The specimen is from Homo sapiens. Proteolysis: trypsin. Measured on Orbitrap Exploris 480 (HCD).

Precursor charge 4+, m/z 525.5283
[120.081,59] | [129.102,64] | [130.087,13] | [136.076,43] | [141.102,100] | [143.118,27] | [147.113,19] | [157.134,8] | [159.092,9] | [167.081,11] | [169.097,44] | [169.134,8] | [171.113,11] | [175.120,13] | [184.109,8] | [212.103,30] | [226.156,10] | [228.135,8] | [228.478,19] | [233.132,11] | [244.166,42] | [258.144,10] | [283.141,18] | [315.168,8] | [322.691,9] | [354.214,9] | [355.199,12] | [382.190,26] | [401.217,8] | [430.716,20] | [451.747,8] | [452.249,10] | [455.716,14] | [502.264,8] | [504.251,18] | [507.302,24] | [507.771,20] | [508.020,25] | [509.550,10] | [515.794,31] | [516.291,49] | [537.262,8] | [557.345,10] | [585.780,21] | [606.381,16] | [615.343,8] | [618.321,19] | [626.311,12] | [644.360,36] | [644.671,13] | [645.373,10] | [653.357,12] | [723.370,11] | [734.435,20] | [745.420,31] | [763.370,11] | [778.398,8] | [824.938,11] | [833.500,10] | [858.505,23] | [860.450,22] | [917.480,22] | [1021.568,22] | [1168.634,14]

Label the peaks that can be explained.
147.113 (y(1)), 244.166 (y(2)), 557.345 (y(5)), 322.691 (y(6)^2+), 745.420 (y(7)), 858.505 (y(8)), 1021.568 (y(9)), 1168.634 (y(10)), 653.357 (y(11)^2+), 824.938 (y(14)^2+), 860.450 (y(15)^2+), 917.480 (y(16)^2+), 507.771 (y(18)^4+), 169.097 (b(2)), 129.102 (y(1)-18), 130.087 (y(1)-17), 226.156 (y(2)-18), 354.214 (y(3)-18), 355.199 (y(3)-17), 763.370 (b(14)-17^2+), 141.102 (a(2)), 184.109 (PN-28 internal), 212.103 (PN internal), 283.141 (PNA internal), 401.217 (SGKQ internal), 626.311 (PNATLE internal), 120.081 (imm F), 136.076 (imm Y), 508.020 (y(18)^4+ M+1)

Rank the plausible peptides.
1) APPNATLEHFYLTSGKQPK: 0.99